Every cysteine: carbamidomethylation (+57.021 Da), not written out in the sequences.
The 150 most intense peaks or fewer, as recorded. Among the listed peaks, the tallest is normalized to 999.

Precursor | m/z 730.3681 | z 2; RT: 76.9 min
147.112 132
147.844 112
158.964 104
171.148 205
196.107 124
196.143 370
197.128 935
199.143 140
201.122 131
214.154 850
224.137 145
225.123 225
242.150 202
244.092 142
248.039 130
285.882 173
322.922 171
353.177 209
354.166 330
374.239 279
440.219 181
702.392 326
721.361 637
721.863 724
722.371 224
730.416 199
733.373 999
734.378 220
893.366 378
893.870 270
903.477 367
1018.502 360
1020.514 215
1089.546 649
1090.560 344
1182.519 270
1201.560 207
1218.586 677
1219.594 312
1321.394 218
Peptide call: QIEAN[Deamidated]GITEENIK (confidence 0.99)
Mods: deamidation on N5; Theoretical neutral mass: 1458.7202 Da; Matched intensity: 63%; Cleavages seen: 7 of 12; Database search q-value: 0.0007; Protein match: Lon protease 2 (lon2, Q6MGP8); Location: 516-528; Observed mass: 1458.722 Da; Residues the ladder does not order: Q1-I2, G6-I7, T8-E10, N11-I12
Peak labels: y1+ at 147.11, a2+ at 214.15, b2-H2O+ at 224.14, b2-NH3+ at 225.12, b2+ at 242.15, int. EN at 244.09, b3-H2O+ at 353.18, b3-NH3+ at 354.17, y3+ at 374.24, prec-H2O++ at 721.36, prec-H2O++ isotope at 721.86, prec-H2O++ 2nd isotope at 722.37, y6+ at 733.37, y6+ isotope at 734.38, y8+ at 903.48, y9+ at 1018.50, y10+ at 1089.55, b11-H2O+ at 1182.52, y11-NH3+ at 1201.56, y11+ at 1218.59, y11+ isotope at 1219.59

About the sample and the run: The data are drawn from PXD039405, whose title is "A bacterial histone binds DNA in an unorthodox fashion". Sample conditions: organism: Bdellovibrio bacteriovorus; material: cells; extract: whole cell extract; method: Q Exactive, HCD, 120 min gradient. Enzymatic digestion was performed using trypsin. Peptide fragmentation: HCD.